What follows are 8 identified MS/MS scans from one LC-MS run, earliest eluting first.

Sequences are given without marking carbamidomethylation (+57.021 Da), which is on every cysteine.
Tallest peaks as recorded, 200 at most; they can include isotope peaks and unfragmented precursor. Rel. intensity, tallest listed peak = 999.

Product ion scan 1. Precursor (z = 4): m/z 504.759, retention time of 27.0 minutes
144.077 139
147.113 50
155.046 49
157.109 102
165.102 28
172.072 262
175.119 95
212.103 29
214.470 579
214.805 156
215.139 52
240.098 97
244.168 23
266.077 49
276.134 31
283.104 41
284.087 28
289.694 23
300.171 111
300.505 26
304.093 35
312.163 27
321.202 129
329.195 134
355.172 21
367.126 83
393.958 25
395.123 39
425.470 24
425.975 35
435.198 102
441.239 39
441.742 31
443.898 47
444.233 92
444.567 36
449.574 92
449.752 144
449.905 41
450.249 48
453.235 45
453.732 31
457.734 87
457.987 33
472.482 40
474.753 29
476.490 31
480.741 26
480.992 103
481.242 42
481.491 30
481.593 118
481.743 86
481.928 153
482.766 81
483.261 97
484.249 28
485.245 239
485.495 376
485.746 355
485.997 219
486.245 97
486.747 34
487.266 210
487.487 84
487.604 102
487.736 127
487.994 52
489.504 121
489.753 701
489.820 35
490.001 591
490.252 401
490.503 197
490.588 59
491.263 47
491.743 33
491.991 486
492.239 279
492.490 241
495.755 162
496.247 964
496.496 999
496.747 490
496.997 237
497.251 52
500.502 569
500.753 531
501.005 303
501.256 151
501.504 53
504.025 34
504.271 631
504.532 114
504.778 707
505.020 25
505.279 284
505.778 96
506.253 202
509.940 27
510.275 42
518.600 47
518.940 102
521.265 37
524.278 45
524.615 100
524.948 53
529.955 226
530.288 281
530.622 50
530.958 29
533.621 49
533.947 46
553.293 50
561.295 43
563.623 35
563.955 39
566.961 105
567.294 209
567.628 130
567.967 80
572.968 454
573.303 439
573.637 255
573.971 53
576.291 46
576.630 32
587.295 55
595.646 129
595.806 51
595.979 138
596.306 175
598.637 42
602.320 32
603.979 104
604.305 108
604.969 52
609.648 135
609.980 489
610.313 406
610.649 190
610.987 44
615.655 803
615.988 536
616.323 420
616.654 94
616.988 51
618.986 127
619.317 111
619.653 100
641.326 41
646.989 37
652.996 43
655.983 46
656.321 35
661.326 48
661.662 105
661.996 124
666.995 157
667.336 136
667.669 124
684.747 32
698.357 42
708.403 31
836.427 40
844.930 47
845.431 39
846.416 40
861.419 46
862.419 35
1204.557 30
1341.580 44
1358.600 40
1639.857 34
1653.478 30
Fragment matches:
- 175.119: y1 +R
- 329.195: y3 +PG
- 165.102: y3++
- 321.202: y5++ +RR
- 214.470: y5+++
- 449.752: y7++ +QE
- 300.171: y7+++
- 595.806: y9++ +YE
- 449.574: y10+++ +R
- 487.266: y11+++ +L
- 529.955: y12+++ +Q
- 572.968: y13+++ +E
- 615.655: y14+++ +Q
- 172.072: b1 +[+43.0058]-Q
- 157.109: y1-H2O
- 441.239: y7-NH3++
- 587.295: y9-NH3++
- 283.104: b2-NH3
- 1358.600: b10-NH3
- 144.077: a1
- 500.502: precursor-NH3++++
- 214.805: y5+++ isotope
- 215.139: y5+++ 2nd isotope
- 300.505: y7+++ isotope
- 441.742: y7-NH3++ isotope
- 449.905: y10+++ isotope
- 487.604: y11+++ isotope
- 500.753: precursor-NH3++++ isotope
- 501.005: precursor-NH3++++ 2nd isotope
- 501.256: precursor-NH3++++ 3rd isotope
- 530.288: y12+++ isotope
- 530.622: y12+++ 2nd isotope
- 530.958: y12+++ 3rd isotope
- 573.303: y13+++ isotope
- 573.637: y13+++ 2nd isotope
- 573.971: y13+++ 3rd isotope
- 615.988: y14+++ isotope
- 616.323: y14+++ 2nd isotope
- 616.654: y14+++ 3rd isotope
Suggested sequence: [+43.0058]-QQEQLRYEQERRPGR
ID confidence: 99%
Protein's organism: Homo sapiens

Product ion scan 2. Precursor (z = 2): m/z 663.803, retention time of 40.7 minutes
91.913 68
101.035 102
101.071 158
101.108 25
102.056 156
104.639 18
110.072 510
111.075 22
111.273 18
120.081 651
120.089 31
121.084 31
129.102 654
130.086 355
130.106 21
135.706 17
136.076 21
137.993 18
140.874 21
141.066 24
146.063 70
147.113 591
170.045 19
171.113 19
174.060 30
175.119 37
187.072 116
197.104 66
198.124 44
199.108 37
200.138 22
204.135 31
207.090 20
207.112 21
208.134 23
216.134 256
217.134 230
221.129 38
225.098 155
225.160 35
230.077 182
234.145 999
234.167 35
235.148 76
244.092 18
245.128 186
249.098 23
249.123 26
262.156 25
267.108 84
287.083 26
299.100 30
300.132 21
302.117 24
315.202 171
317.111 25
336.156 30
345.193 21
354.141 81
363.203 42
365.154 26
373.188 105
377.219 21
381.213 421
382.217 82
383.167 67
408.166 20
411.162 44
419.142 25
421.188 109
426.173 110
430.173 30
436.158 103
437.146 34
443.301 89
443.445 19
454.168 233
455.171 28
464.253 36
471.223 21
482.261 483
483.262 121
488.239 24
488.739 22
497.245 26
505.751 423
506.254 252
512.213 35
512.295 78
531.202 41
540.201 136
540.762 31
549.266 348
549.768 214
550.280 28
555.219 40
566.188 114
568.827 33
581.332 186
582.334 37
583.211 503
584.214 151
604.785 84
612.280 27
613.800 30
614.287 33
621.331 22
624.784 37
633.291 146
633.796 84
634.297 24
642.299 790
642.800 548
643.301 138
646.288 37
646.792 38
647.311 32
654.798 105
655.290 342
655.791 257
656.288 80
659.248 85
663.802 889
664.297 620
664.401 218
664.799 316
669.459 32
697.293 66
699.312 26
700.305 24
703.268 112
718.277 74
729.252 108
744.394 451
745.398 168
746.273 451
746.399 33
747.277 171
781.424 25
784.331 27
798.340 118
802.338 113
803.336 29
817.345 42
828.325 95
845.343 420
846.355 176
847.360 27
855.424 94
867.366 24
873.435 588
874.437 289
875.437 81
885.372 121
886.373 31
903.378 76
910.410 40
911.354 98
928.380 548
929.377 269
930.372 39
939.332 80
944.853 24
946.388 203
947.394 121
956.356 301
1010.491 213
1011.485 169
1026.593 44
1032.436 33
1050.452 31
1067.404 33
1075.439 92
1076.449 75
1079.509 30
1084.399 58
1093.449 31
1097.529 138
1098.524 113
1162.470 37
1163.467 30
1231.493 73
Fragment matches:
- 147.113: y1 +K
- 234.145: y2 +S
- 381.213: y3 +F
- 482.261: y4 +T
- 581.332: y5 +V
- 744.394: y6 +Y
- 873.435: y7 +E
- 1010.491: y8 +H
- 505.751: y8++
- 1097.529: y9 +S
- 549.266: y9++
- 101.035: b1 +[+43.0058]-G
- 230.077: b2 +E
- 317.111: b3 +S
- 454.168: b4 +H
- 583.211: b5 +E
- 746.273: b6 +Y
- 845.343: b7 +V
- 946.388: b8 +T
- 1093.449: b9 +F
- 129.102: y1-H2O
- 130.086: y1-NH3
- 216.134: y2-H2O
- 363.203: y3-H2O
- 464.253: y4-H2O
- 855.424: y7-H2O
- 1079.509: y9-H2O
- 604.785: y10-H2O++
- 299.100: b3-H2O
- 436.158: b4-H2O
- 928.380: b8-H2O
- 1075.439: b9-H2O
- 1162.470: b10-H2O
- 426.173: a4
- 555.219: a5
- 718.277: a6
- 817.345: a7
- 654.798: precursor-H2O++
- 655.290: precursor-NH3++
- 663.802: precursor++
- 197.104: SH-CO internal
- 207.090: SH-H2O internal
- 221.129: TF-CO internal
- 225.098: SH internal
- 249.098: HE-H2O internal
- 249.123: TF internal
- 267.108: HE internal
- 336.156: TFS internal
- 354.141: ESH internal
- 430.173: HEY internal
- 101.108: imm(K)
- 102.056: imm(E)
- 110.072: imm(H)
- 120.081: imm(F)
- 136.076: imm(Y)
- 111.075: imm(H) isotope
- 121.084: imm(F) isotope
- 130.106: y1-H2O isotope
- 235.148: y2 isotope
- 382.217: y3 isotope
- 455.171: b4 isotope
- 483.262: y4 isotope
- 506.254: y8++ isotope
- 549.768: y9++ isotope
- 582.334: y5 isotope
- 584.214: b5 isotope
- 655.791: precursor-NH3++ isotope
- 656.288: precursor-NH3++ 2nd isotope
- 745.398: y6 isotope
- 746.399: y6 2nd isotope
- 747.277: b6 isotope
- 874.437: y7 isotope
- 875.437: y7 2nd isotope
- 929.377: b8-H2O isotope
- 947.394: b8 isotope
- 1076.449: b9-H2O isotope
- 1098.524: y9 isotope
- 1163.467: b10-H2O isotope
Suggested sequence: [+43.0058]-GESHEYVTFSK
ID confidence: 99%
Protein's organism: Homo sapiens

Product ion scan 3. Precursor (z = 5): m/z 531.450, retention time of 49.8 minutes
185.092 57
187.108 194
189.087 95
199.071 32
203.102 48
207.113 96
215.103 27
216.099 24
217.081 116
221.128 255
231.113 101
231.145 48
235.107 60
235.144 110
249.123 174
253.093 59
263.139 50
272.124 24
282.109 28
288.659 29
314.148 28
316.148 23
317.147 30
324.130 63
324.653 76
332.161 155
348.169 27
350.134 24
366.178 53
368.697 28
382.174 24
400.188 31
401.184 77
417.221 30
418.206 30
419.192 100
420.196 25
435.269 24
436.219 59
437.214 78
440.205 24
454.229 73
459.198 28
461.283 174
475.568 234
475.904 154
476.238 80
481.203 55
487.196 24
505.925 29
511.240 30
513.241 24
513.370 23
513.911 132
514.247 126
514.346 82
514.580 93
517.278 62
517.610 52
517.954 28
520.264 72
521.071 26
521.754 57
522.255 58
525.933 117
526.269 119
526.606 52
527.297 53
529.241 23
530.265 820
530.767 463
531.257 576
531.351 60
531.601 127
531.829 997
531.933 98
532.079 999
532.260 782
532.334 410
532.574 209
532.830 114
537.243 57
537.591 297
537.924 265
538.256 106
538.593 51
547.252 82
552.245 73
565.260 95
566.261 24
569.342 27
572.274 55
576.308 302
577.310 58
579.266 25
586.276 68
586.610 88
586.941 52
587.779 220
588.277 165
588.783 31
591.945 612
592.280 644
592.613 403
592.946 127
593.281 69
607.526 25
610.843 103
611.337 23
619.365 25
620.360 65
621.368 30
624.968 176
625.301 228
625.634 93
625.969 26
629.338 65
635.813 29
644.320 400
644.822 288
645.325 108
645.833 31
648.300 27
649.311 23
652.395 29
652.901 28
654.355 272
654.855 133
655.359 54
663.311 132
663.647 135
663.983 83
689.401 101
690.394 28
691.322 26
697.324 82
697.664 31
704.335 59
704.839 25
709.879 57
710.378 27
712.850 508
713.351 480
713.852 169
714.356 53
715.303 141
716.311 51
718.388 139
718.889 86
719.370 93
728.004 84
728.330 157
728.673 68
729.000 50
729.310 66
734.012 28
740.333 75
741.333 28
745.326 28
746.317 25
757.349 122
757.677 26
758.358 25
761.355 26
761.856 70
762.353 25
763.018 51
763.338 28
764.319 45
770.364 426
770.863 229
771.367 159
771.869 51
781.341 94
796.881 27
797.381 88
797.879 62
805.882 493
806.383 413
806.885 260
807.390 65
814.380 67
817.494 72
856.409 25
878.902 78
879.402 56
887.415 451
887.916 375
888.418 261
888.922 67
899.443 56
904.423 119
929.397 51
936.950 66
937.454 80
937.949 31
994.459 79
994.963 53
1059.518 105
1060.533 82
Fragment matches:
- 417.221: y3 +QNR
- 368.697: y5++ +YR
- 1059.518: y7 +WH
- 587.779: y8++ +D
- 644.320: y9++ +L
- 712.850: y10++ +H
- 475.568: y10+++
- 770.364: y11++ +D
- 513.911: y11+++
- 805.882: y12++ +A
- 537.591: y12+++
- 887.415: y13++ +Y
- 591.945: y13+++
- 936.950: y14++ +V
- 624.968: y14+++
- 994.459: y15++ +D
- 663.311: y15+++
- 249.123: b2 +FT
- 565.260: b5 +TSQ
- 781.341: b7 +TD
- 521.754: y7-NH3++
- 579.266: y8-NH3++
- 635.813: y9-NH3++
- 704.335: y10-NH3++
- 761.355: y11-H2O++
- 761.856: y11-NH3++
- 796.881: y12-H2O++
- 878.902: y13-NH3++
- 231.113: b2-H2O
- 332.161: b3-H2O
- 419.192: b4-H2O
- 547.252: b5-H2O
- 648.300: b6-H2O
- 221.128: a2
- 185.092: TT-H2O internal
- 187.108: DV-CO internal
- 189.087: TS internal
- 199.071: TD-H2O internal
- 203.102: TT internal
- 207.113: YA-CO internal
- 215.103: DV internal
- 216.099: SQ internal
- 217.081: TD internal
- 235.107: YA internal
- 235.144: VY-CO internal
- 253.093: DH internal
- 263.139: VY internal
- 316.148: TDV internal
- 317.147: TSQ internal
- 324.130: ADH internal
- 350.134: YAD internal
- 366.178: DHL internal
- 437.214: ADHL internal
- 481.203: DHLD internal
- 487.196: YADH internal
- 420.196: b4-H2O isotope
- 475.904: y10+++ isotope
- 476.238: y10+++ 2nd isotope
- 514.247: y11+++ isotope
- 514.580: y11+++ 2nd isotope
- 522.255: y7-NH3++ isotope
- 537.924: y12+++ isotope
- 538.256: y12+++ 2nd isotope
- 538.593: y12+++ 3rd isotope
- 566.261: b5 isotope
- 588.277: y8++ isotope
- 588.783: y8++ 2nd isotope
- 592.280: y13+++ isotope
- 592.613: y13+++ 2nd isotope
- 592.946: y13+++ 3rd isotope
- 625.301: y14+++ isotope
- 625.634: y14+++ 2nd isotope
- 625.969: y14+++ 3rd isotope
- 644.822: y9++ isotope
- 645.325: y9++ 2nd isotope
- 663.647: y15+++ isotope
- 663.983: y15+++ 2nd isotope
- 704.839: y10-NH3++ isotope
- 713.351: y10++ isotope
- 713.852: y10++ 2nd isotope
- 714.356: y10++ 3rd isotope
- 762.353: y11-NH3++ isotope
- 770.863: y11++ isotope
- 771.367: y11++ 2nd isotope
- 771.869: y11++ 3rd isotope
- 806.383: y12++ isotope
- 806.885: y12++ 2nd isotope
- 807.390: y12++ 3rd isotope
- 879.402: y13-NH3++ isotope
- 887.916: y13++ isotope
- 888.418: y13++ 2nd isotope
- 888.922: y13++ 3rd isotope
- 937.454: y14++ isotope
- 937.949: y14++ 2nd isotope
- 994.963: y15++ isotope
Suggested sequence: FTTSQTDVYADHLDWHYRQNR
ID confidence: 99%
Protein's organism: Homo sapiens

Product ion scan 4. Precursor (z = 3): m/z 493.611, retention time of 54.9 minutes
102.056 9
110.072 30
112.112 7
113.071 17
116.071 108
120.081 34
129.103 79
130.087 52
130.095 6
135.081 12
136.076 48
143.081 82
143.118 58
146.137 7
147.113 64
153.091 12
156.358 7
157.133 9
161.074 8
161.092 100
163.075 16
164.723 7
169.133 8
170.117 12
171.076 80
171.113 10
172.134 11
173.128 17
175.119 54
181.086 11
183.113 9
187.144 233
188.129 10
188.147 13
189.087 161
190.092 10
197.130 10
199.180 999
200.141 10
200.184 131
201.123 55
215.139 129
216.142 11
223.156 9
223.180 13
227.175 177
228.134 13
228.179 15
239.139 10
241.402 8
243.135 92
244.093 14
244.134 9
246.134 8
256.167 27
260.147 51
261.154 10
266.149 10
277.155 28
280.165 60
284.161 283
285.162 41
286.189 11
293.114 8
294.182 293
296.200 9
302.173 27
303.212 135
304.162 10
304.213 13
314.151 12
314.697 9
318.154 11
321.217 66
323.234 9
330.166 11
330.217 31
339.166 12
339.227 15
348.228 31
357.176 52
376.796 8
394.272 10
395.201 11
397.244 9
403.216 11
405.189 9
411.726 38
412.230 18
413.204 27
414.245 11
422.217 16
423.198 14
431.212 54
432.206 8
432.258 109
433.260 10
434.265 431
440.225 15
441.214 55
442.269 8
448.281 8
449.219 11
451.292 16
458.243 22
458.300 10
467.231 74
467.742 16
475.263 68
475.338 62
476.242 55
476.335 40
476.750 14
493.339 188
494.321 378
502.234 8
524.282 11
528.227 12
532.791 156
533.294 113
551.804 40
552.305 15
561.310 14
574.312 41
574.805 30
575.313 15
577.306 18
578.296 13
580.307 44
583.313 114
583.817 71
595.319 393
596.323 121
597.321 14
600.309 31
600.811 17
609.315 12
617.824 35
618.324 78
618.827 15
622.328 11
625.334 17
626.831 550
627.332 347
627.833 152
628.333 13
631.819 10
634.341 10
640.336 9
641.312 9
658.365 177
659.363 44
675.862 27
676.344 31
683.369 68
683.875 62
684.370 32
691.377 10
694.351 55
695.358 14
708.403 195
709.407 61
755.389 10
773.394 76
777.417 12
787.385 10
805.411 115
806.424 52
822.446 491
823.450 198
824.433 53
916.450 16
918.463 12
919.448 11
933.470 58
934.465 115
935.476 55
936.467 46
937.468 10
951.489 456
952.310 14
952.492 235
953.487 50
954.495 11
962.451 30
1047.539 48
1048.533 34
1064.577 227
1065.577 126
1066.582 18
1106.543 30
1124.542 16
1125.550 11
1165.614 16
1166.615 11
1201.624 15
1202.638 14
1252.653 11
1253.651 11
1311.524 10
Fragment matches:
- 147.113: y1 +K
- 303.212: y2 +R
- 432.258: y3 +E
- 595.319: y4 +Y
- 708.403: y5 +L
- 822.446: y6 +N
- 411.726: y6++
- 951.489: y7 +E
- 1064.577: y8 +L
- 532.791: y8++
- 1165.614: y9 +T
- 583.313: y9++
- 1252.653: y10 +S
- 626.831: y10++
- 683.369: y11++ +I
- 227.175: b2 +LI
- 129.103: y1-H2O
- 130.087: y1-NH3
- 286.189: y2-NH3
- 414.245: y3-H2O
- 577.306: y4-H2O
- 578.296: y4-NH3
- 691.377: y5-NH3
- 805.411: y6-NH3
- 403.216: y6-NH3++
- 933.470: y7-H2O
- 934.465: y7-NH3
- 1047.539: y8-NH3
- 524.282: y8-NH3++
- 574.312: y9-H2O++
- 574.805: y9-NH3++
- 617.824: y10-H2O++
- 618.324: y10-NH3++
- 296.200: b3-H2O
- 397.244: b4-H2O
- 199.180: a2
- 161.092: ST-CO internal
- 171.076: ST-H2O internal
- 173.128: IS-CO internal
- 183.113: IS-H2O internal
- 187.144: TL-CO internal
- 189.087: ST internal
- 197.130: TL-H2O internal
- 200.141: NL-CO internal
- 201.123: IS internal
- 215.139: TL internal
- 228.134: NL internal
- 243.135: LE internal
- 244.093: EN internal
- 277.155: LY internal
- 284.161: IST-H2O internal
- 293.114: YE internal
- 302.173: IST internal
- 339.166: LEN-H2O internal
- 357.176: LEN internal
- 431.212: STLE internal
- 102.056: imm(E)
- 136.076: imm(Y)
- 188.147: TL-CO internal isotope
- 190.092: ST internal isotope
- 200.184: a2 isotope
- 216.142: TL internal isotope
- 228.179: b2 isotope
- 285.162: IST-H2O internal isotope
- 304.213: y2 isotope
- 412.230: y6++ isotope
- 433.260: y3 isotope
- 533.294: y8++ isotope
- 583.817: y9++ isotope
- 596.323: y4 isotope
- 618.827: y10-NH3++ isotope
- 627.332: y10++ isotope
- 627.833: y10++ 2nd isotope
- 628.333: y10++ 3rd isotope
- 683.875: y11++ isotope
- 709.407: y5 isotope
- 823.450: y6 isotope
- 935.476: y7-NH3 isotope
- 952.492: y7 isotope
- 953.487: y7 2nd isotope
- 954.495: y7 3rd isotope
- 1048.533: y8-NH3 isotope
- 1065.577: y8 isotope
- 1066.582: y8 2nd isotope
- 1166.615: y9 isotope
- 1253.651: y10 isotope
Suggested sequence: LISTLENLYERK
ID confidence: 99%
Protein's organism: Homo sapiens

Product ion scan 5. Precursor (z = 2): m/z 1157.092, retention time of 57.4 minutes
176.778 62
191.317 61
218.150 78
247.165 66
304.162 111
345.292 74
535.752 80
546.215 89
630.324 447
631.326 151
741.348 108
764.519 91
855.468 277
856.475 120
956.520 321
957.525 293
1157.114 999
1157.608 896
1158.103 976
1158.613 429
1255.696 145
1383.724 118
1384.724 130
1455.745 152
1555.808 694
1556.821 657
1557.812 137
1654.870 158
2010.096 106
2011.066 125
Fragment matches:
- 218.150: y2 +AK
- 630.324: y5 +PWE
- 855.468: y7 +PK
- 956.520: y8 +T
- 1383.724: y12
- 1555.808: y14 +TA
- 1654.870: y15 +V
- 546.215: b5
- 741.348: b7-NH3
- 631.326: y5 isotope
- 856.475: y7 isotope
- 957.525: y8 isotope
- 1384.724: y12 isotope
- 1556.821: y14 isotope
- 1557.812: y14 2nd isotope
Suggested sequence: NTTNDLVTAEAQVTPKPWEAK
ID confidence: 90%
Protein's organism: Homo sapiens

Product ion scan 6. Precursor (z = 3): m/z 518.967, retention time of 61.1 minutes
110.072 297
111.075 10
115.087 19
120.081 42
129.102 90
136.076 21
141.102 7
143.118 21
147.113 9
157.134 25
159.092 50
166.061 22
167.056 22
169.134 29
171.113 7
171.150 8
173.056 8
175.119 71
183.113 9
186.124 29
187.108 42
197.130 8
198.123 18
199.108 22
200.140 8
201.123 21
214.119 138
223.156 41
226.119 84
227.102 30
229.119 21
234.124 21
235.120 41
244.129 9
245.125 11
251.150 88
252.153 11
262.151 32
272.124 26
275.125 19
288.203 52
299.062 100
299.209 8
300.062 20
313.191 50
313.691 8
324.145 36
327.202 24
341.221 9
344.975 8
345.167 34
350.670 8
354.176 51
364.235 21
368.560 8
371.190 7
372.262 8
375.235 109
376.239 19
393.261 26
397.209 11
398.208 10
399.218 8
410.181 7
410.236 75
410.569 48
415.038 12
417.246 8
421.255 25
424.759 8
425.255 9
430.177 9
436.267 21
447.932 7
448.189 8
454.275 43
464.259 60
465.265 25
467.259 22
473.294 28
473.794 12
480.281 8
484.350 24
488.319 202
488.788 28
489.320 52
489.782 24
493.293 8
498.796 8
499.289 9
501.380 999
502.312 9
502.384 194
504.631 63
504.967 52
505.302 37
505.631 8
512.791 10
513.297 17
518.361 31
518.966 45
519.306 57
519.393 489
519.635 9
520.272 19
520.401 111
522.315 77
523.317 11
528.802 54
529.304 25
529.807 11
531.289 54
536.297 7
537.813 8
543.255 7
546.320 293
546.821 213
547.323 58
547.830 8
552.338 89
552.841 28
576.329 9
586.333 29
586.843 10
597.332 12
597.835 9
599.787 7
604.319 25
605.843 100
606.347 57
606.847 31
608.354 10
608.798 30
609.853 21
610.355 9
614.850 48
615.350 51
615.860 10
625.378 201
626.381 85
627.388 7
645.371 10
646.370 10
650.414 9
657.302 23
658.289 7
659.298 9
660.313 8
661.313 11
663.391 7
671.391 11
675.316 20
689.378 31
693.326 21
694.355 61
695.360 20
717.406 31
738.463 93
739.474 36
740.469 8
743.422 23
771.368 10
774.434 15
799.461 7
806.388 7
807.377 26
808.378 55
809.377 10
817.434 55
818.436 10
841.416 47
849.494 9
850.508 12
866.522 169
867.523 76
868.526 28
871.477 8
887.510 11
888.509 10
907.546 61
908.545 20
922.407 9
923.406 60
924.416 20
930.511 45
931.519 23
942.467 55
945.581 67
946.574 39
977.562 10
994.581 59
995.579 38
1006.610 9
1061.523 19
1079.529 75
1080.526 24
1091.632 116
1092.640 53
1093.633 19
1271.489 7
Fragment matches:
- 175.119: y1 +R
- 262.151: y2 +S
- 375.235: y3 +L
- 488.319: y4 +L
- 625.378: y5 +H
- 313.191: y5++
- 738.463: y6 +L
- 866.522: y7 +Q
- 994.581: y8 +Q
- 1091.632: y9 +P
- 546.320: y9++
- 614.850: y10++ +H
- 410.236: y10+++
- 671.391: y11++ +L
- 447.932: y11+++
- 214.119: b2 +[+43.0058]-GL
- 327.202: b3 +L
- 464.259: b4 +H
- 689.378: b6 +PQ
- 817.434: b7 +Q
- 930.511: b8 +L
- 245.125: y2-NH3
- 608.354: y5-NH3
- 849.494: y7-NH3
- 424.759: y7-H2O++
- 425.255: y7-NH3++
- 488.788: y8-H2O++
- 605.843: y10-H2O++
- 186.124: a2
- 299.209: a3
- 436.267: a4
- 518.966: precursor+++
- 354.176: PQQ internal
- 364.235: LLH internal
- 467.259: PQQL internal
- 604.319: PQQLH internal
- 717.406: PQQLHL internal
- 110.072: imm(H)
- 111.075: imm(H) isotope
- 313.691: y5++ isotope
- 376.239: y3 isotope
- 410.569: y10+++ isotope
- 465.265: b4 isotope
- 489.320: y4 isotope
- 546.821: y9++ isotope
- 547.323: y9++ 2nd isotope
- 547.830: y9++ 3rd isotope
- 606.347: y10-H2O++ isotope
- 606.847: y10-H2O++ 2nd isotope
- 615.350: y10++ isotope
- 626.381: y5 isotope
- 627.388: y5 2nd isotope
- 818.436: b7 isotope
- 867.523: y7 isotope
- 868.526: y7 2nd isotope
- 931.519: b8 isotope
- 995.579: y8 isotope
- 1092.640: y9 isotope
Suggested sequence: [+43.0058]-GLLHPQQLHLLSR
ID confidence: 99%
Protein's organism: Homo sapiens

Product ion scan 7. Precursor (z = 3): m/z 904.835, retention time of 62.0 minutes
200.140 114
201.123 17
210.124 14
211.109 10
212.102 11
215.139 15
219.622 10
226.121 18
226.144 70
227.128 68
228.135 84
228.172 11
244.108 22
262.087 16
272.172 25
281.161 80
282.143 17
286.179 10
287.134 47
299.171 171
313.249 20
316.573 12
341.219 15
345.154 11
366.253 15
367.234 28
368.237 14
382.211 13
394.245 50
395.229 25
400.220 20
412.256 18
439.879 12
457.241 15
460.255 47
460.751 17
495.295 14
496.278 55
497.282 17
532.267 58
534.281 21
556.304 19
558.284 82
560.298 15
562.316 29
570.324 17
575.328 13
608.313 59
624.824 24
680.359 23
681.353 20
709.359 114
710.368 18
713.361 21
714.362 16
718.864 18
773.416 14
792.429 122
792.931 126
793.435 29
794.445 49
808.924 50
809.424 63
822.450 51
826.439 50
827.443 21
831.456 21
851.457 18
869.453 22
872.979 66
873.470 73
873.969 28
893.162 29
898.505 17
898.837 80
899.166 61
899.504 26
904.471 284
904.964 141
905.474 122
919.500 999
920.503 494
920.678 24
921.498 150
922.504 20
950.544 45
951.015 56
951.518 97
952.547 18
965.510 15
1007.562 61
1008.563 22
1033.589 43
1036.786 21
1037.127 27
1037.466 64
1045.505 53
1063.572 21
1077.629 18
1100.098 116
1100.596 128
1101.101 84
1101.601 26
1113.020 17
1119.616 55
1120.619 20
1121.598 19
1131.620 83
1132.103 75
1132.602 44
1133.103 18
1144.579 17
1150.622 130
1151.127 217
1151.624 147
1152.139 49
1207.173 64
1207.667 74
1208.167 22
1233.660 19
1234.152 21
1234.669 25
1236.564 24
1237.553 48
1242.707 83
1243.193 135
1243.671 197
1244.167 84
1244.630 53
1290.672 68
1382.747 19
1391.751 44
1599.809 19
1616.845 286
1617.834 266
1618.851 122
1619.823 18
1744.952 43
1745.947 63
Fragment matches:
- 608.313: y5
- 709.359: y6 +T
- 822.450: y7 +L
- 919.500: y8 +P
- 460.255: y8++
- 1119.616: y10 +SI
- 1233.660: y11 +N
- 1290.672: y12 +G
- 1616.845: y15 +PQT
- 808.924: y15++
- 1744.952: y16 +K
- 872.979: y16++
- 951.015: y18++ +GV
- 1007.562: y19++ +L
- 1100.098: y21++ +GQ
- 1150.622: y22++ +T
- 1207.173: y23++ +I
- 228.135: b2 +QV
- 299.171: b3 +A
- 412.256: b4 +I
- 570.324: b6 +TG
- 1599.809: y15-NH3
- 210.124: b2-H2O
- 211.109: b2-NH3
- 281.161: b3-H2O
- 282.143: b3-NH3
- 394.245: b4-H2O
- 395.229: b4-NH3
- 495.295: b5-H2O
- 496.278: b5-NH3
- 681.353: b7-NH3
- 794.445: b8-NH3
- 851.457: b9-NH3
- 950.544: b10-NH3
- 1077.629: b11-H2O
- 831.456: b17-H2O++
- 200.140: a2
- 898.505: precursor-H2O+++
- 898.837: precursor-NH3+++
- 201.123: SI internal
- 215.139: IT internal
- 226.121: PQ internal
- 228.172: VK internal
- 286.179: AIT internal
- 287.134: TGQ internal
- 400.220: ITGQ internal
- 497.282: b5-NH3 isotope
- 710.368: y6 isotope
- 809.424: y15++ isotope
- 899.166: precursor-NH3+++ isotope
- 899.504: precursor-NH3+++ 2nd isotope
- 920.503: y8 isotope
- 951.518: y18++ isotope
- 1100.596: y21++ isotope
- 1101.101: y21++ 2nd isotope
- 1101.601: y21++ 3rd isotope
- 1120.619: y10 isotope
- 1151.127: y22++ isotope
- 1151.624: y22++ 2nd isotope
- 1207.667: y23++ isotope
- 1208.167: y23++ 2nd isotope
- 1234.669: y11 isotope
- 1745.947: y16 isotope
Suggested sequence: QVAITGQLGVKPQTGNSIPLTATNFR selected as M+1
ID confidence: 90%
Protein's organism: Homo sapiens

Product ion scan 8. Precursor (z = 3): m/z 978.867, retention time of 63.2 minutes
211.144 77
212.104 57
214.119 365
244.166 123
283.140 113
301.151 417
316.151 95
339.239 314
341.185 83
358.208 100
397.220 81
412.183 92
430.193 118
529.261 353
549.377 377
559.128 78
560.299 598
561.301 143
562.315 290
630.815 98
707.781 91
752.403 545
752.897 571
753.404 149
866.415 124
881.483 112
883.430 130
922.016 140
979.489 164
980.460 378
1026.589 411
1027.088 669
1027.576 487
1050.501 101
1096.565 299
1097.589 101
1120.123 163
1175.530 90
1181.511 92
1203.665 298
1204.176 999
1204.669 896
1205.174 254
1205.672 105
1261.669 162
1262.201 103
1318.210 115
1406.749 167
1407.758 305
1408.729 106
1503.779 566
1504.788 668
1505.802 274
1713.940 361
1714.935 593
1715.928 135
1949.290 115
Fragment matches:
- 244.166: y2 +PK
- 358.208: y3 +N
- 881.483: y8
- 1096.565: y10 +NT
- 1406.749: y13 +PNV
- 1503.779: y14 +P
- 752.403: y14++
- 1713.940: y16 +PL
- 1026.589: y19++ +PIK
- 1203.665: y22++ +PAW
- 214.119: b2 +VN
- 301.151: b3 +S
- 529.261: b5 +LD
- 883.430: b8 +PAW
- 1027.576: b19++
- 341.185: y3-NH3
- 283.140: b3-H2O
- 866.415: b8-NH3
- 211.144: PI internal
- 212.104: PN internal
- 316.151: SLD internal
- 339.239: PIK internal
- 430.193: NSLD internal
- 549.377: PIKPL internal
- 1027.088: y19++ isotope
- 1504.788: y14 isotope
- 1505.802: y14 2nd isotope
- 1714.935: y16 isotope
- 1715.928: y16 2nd isotope
Suggested sequence: VNSLDPAWPIKPLPPNVNTSSIHVNPK
ID confidence: 90%
Protein's organism: Homo sapiens

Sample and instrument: The analysed material came from Homo sapiens. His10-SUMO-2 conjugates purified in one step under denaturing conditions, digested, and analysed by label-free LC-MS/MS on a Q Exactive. Recorded for this sample: strain: U2OS; treatment: hydroxyurea; time: 24 h; extract: His10-SUMO-2 conjugate purification (denaturing). The protease here was trypsin. Fragmented using HCD.